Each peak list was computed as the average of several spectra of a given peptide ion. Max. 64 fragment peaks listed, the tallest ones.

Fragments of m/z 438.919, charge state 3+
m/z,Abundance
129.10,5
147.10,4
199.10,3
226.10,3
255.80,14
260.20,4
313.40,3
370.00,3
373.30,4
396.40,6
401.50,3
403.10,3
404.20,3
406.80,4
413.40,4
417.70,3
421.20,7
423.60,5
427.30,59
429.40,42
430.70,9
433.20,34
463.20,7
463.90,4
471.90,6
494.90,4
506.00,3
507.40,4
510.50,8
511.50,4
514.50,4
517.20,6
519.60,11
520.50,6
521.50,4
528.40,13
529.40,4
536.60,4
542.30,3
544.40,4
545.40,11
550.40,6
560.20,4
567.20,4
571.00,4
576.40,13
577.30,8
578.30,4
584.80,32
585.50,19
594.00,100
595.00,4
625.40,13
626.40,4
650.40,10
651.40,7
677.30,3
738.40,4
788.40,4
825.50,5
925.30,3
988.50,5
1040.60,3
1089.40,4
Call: KPTYSLDHIIK (almost certain)
Calculated monoisotopic mass: 1313.7343 Da | Taxon: Schizosaccharomyces pombe | Residues whose order the peaks leave open: none
Peak annotations:
- 594.00: y10 2+
- 433.20: parent-H2O 3+
- 584.80: b10 2+
- 255.80: y4 2+
- 625.40: y5
- 528.40: b9 2+
- 545.40: y9 2+
- 519.60: b9-H2O 2+
- 510.50: y4
- 471.90: b8 2+
- 129.10: y1-H2O
- 988.50: y8
- 825.50: y7
- 413.40: y7 2+
- 494.90: y8 2+
- 147.10: y1
- 373.30: y3
- 626.40: y5 M+1
- 260.20: y2
- 738.40: y6
- 226.10: b2
- 313.40: y5 2+
- 370.00: y6 2+

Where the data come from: The sample under study is from Schizosaccharomyces pombe. Fragmentation technique: CID. The fragment scans are low resolution (about ±0.5 m/z).